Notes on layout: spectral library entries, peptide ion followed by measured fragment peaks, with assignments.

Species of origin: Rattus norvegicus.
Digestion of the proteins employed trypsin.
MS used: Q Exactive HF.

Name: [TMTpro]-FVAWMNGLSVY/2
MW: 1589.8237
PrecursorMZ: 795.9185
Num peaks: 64
120.081 94 imm(F)
136.076 85 imm(Y)
143.118 34
144.077 29 int NG-CO
159.092 309 imm(W)
159.113 177 int SV-CO
172.072 96 int NG
182.081 79 y(1)
187.086 50
187.108 90 int SV
201.123 24 int LS
230.113 43
230.170 29
240.134 82 int GLS-H2O
246.091 62 int MN
258.145 25 int GLS
281.149 45 y(2)
285.156 25 int NGL
303.112 82 int MNG
305.214 51 cleaved tag
323.225 25
337.150 49
348.256 64
354.177 56
371.175 28
418.299 38
424.288 35 a(1)
440.196 24
451.319 91
452.283 175 b(1)
523.356 29 a(2)
551.351 311 b(2)
578.330 30
580.362 33
594.393 28 a(3)
621.385 41
622.388 966 b(3)
637.837 27
648.352 55
659.441 27
679.410 29
691.409 27
725.398 51
764.478 33
772.525 31
780.473 207 a(4)
807.467 30
808.467 999 b(4)
810.450 68
824.467 51
881.487 119
899.440 33
903.567 24
911.512 39 a(5)
939.508 351 b(5)
956.535 39
1053.551 116 b(6)
1092.561 24 b(7)-H2O
1110.572 649 b(7)
1195.653 32 a(8)
1223.656 27 b(8)
1275.651 50
1292.677 86 b(9)-H2O
1590.838 34 precursor
P(correct): 99%

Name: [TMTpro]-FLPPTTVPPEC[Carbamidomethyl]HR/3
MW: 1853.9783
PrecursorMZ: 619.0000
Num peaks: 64
110.071 35 imm(H)
120.081 19 imm(F)
136.076 41
173.128 12
175.119 66 y(1)
195.113 14 int PP
230.170 17
264.134 22
278.150 78 int PPT-H2O
282.145 12
296.160 16 int PPT
305.214 41 cleaved tag
312.178 17 y(2)
323.225 19
335.171 25
348.257 12
361.187 77
379.197 56
388.289 22
397.208 12 int PPTT
424.288 30 a(1)
436.253 24
451.279 19
451.319 45
452.283 256 b(1)
455.183 14 y(3)-NH3
472.208 50 y(3)
478.265 12
498.813 17
522.357 22
537.372 52 a(2)
560.372 14
564.364 55
565.367 906 b(2)
583.323 25
593.249 13
601.251 45 y(4)
621.245 32 int PPEC[Carbamidomethyl]H
632.369 13
638.271 30
639.253 18
662.419 106 b(3)
681.277 30 y(5)-NH3
698.304 396 y(5)
704.348 28
711.381 27
735.324 42
777.348 18 y(6)-H2O
778.329 97 y(6)-NH3
795.356 999 y(6)
842.509 51 b(5)-H2O
860.519 26 b(5)
894.424 48 y(7)
897.552 11
915.559 12
925.546 54
943.557 99 b(6)-H2O
961.568 34 b(6)
995.473 49 y(8)
1091.744 69
1096.520 29 y(9)
1175.558 11 y(10)-H2O
1193.574 45 y(10)
1404.871 18
P(correct): 99%